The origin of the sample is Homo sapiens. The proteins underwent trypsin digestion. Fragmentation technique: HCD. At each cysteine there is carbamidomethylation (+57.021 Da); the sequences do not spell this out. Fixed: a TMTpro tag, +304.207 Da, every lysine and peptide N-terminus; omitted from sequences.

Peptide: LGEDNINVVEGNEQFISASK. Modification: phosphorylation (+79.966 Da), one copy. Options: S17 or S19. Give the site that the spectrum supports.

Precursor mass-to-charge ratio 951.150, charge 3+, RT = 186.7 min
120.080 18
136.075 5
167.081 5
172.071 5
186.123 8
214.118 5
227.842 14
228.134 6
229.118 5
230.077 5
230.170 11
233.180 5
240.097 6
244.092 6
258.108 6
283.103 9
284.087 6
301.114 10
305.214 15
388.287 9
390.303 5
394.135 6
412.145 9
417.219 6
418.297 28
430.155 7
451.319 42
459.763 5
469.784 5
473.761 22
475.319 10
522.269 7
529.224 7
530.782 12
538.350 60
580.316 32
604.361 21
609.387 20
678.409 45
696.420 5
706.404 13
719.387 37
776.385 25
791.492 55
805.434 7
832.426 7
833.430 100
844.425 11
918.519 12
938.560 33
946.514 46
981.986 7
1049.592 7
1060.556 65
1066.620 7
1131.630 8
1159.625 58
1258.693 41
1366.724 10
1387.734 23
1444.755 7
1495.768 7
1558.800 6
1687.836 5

The modification is assigned to S17: LGEDNINVVEGNEQFIS(+79.97)ASK. Putting the modification on S17 matches y2 at 538.350 and y3 at 609.387; putting it on S19 does not.

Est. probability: 0.99
Fragment assignments: 120.080 -> immonium F; 172.071 -> GN internal; 186.123 -> NV-CO internal; 214.118 -> NV internal; 228.134 -> NI internal; 229.118 -> VE internal; 230.077 -> DN internal; 240.097 -> EQ-H2O internal; 244.092 -> NE internal; 258.108 -> EQ internal; 283.103 -> EGN-H2O internal; 301.114 -> EGN internal; 305.214 -> tag ion; 390.303 -> a1; 418.297 -> b1; 430.155 -> EGNE internal; 451.319 -> y1; 469.784 -> y6-H3PO4(2+); 475.319 -> b2; 538.350 -> y2; 604.361 -> b3; 609.387 -> y3; 678.409 -> y4-H3PO4; 719.387 -> b4; 776.385 -> y4; 791.492 -> y5-H3PO4; 805.434 -> a5; 833.430 -> b5; 918.519 -> a6; 938.560 -> y6-H3PO4; 946.514 -> b6; 1060.556 -> b7; 1066.620 -> y7-H3PO4; 1131.630 -> a8; 1159.625 -> b8; 1258.693 -> b9; 1366.724 -> y10-H3PO4; 1387.734 -> b10; 1444.755 -> b11; 1495.768 -> y11-H3PO4; 1558.800 -> b12; 1687.836 -> b13